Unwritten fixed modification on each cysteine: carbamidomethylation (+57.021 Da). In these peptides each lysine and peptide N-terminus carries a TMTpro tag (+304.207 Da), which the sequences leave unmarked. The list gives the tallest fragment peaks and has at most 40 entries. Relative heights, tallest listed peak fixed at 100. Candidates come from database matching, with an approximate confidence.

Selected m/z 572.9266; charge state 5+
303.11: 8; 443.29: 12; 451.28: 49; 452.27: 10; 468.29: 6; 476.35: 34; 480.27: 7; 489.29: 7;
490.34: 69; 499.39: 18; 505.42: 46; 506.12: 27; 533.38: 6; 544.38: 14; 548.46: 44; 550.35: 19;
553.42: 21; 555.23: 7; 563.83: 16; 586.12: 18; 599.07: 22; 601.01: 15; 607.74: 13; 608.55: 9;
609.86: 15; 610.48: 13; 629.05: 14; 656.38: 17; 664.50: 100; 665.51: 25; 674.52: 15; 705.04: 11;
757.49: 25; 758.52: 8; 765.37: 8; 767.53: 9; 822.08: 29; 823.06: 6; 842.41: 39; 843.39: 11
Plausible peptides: {"KGFSEGLWEIENNPTVK": "90%"}
Modified residues: only the fixed ones
Molecular formula: C112[13C]21H209N25[15N]6O37
Calculated mass: 2859.5952 Da
Share of listed intensity explained: 35%
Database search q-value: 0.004
Protein match: Hepatoma-derived growth factor (HDGF, P51858)
Organism: Homo sapiens
Precursor neutral mass: 2859.597 Da
Ion assignments: 451.28: y1; 452.27: y1 isotope; 533.38: y2-NH3; 550.35: y2; 553.42: y7++; 609.86: y8++; 664.50: b7++; 674.52: y9++; 757.49: b8++; 767.53: y10++; 822.08: b9++

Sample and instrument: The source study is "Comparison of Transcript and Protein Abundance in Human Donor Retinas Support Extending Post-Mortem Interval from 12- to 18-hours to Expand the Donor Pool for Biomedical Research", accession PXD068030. Derived from Homo sapiens. Recorded for this sample: material: retina (macular punch inferior to fovea); mixed in multiplex: post-mortem interval 12 h and 18 h, 7 donors; fraction: high pH fraction 31% acetonitrile. Digestion protease: trypsin. Instrument: Orbitrap Eclipse, CID. Fragment m/z values are accurate only to about 0.5.